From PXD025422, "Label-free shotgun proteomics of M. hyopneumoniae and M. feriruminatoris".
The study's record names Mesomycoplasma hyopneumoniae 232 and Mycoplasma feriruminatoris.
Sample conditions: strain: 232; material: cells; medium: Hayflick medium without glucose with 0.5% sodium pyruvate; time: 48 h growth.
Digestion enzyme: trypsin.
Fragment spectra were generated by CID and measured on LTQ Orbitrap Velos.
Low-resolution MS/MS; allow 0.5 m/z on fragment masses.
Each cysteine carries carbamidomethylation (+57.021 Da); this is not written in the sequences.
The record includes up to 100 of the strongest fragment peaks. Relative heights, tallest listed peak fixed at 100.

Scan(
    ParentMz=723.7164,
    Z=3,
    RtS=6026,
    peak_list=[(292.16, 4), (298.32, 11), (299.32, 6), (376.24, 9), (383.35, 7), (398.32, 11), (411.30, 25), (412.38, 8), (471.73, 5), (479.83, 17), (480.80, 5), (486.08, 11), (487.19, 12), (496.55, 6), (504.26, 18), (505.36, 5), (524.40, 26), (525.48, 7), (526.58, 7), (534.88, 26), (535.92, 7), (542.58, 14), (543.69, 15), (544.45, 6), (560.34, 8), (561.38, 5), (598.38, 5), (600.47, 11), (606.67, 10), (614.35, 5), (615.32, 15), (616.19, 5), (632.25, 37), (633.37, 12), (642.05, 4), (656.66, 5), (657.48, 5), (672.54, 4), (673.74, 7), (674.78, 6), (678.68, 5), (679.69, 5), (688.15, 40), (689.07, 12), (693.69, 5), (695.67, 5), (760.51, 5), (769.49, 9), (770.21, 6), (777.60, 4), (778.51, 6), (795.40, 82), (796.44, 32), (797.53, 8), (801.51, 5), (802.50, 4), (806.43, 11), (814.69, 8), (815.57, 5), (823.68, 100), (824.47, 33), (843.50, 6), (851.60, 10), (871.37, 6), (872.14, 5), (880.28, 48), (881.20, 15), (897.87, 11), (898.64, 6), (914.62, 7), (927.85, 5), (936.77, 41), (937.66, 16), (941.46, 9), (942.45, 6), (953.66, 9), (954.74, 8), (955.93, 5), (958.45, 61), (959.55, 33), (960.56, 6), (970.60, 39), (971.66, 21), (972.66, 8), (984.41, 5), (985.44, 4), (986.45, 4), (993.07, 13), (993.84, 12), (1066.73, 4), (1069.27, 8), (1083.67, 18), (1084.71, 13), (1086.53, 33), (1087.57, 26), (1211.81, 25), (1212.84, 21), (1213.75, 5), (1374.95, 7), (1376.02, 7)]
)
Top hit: LAILLGNQFIQYYQQNDK
Confidence in the match: secure, 99%
Calculated mass: 2168.1266 Da | Precursor error: +0.4 ppm | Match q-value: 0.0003 | Protein: Uncharacterized protein (mhp493, Q600G2) | Organism: Mesomycoplasma hyopneumoniae
Labelled peaks: 376.24 [y3], 504.26 [y4], 632.25 [y5], 795.40 [y6], 398.32 [y6^2+], 958.45 [y7], 479.83 [y7^2+], 1086.53 [y8], 543.69 [y8^2+], 600.47 [y9^2+], 823.68 [y13^2+], 880.28 [y14^2+], 936.77 [y15^2+], 993.07 [y16^2+], 298.32 [b3], 411.30 [b4], 524.40 [b5], 970.60 [b9], 486.08 [b9^2+], 1083.67 [b10], 542.58 [b10^2+], 1211.81 [b11], 606.67 [b11^2+], 1374.95 [b12], 688.15 [b12^2+], 769.49 [b13^2+], 897.87 [b15^2+], 487.19 [y4-NH3], 614.35 [y5-H2O], 615.32 [y5-NH3], 941.46 [y7-NH3], 806.43 [b8-NH3], 383.35 [a4], 412.38 [b4 iso1], 505.36 [y4 iso1], 525.48 [b5 iso1], 616.19 [y5-NH3 iso1], 633.37 [y5 iso1], 796.44 [y6 iso1], 942.45 [y7-NH3 iso1], 959.55 [y7 iso1], 971.66 [b9 iso1], 1084.71 [b10 iso1], 1087.57 [y8 iso1], 1212.84 [b11 iso1], 1376.02 [b12 iso1]